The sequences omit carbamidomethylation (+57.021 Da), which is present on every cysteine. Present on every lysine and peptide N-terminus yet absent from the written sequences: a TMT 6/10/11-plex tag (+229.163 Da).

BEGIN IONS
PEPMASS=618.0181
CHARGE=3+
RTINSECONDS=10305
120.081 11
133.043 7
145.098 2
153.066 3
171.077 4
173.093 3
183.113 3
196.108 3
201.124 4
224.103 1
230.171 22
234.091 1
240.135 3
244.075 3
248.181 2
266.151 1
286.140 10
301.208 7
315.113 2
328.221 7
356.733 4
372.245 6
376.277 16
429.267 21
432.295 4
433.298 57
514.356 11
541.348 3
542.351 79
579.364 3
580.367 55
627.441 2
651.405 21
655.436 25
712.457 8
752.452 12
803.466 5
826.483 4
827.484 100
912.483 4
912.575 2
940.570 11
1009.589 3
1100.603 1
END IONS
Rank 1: AAGLIGDLCTAFGK (confident)
Formula: C77[13C]8H140N18[15N]2O23S
Cleavages seen: 13 of 13
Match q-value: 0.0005
Order not shown by the fragments: none
Identified fragments: imm F (120.081) | imm C(cam) (133.043) | internal-TA-28 (145.098) | internal-TA (173.093) | cleaved tag (230.171) | internal-IGD (286.140) | b1 (301.208) | b2 (372.245) | y1 (376.277) | b3 (429.267) | y2 (433.298) | a4 (514.356) | b4 (542.351) | y3 (580.367) | a5 (627.441) | y4 (651.405) | b5 (655.436) | b6 (712.457) | y5 (752.452) | b7 (827.484) | y6 (912.483) | a8 (912.575) | b8 (940.570) | b9 (1100.603)

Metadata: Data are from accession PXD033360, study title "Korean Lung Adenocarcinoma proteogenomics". The sample was obtained from Homo sapiens. Sample details: material: lung tissue; clinical group: never-smoker lung adenocarcinoma without EGFR or ALK alteration; extract: tryptic peptides, high-pH reversed-phase fraction, global proteome; fraction: 21. The digest was prepared with trypsin. The fragmentation method was HCD, and the measurements were made on Q Exactive.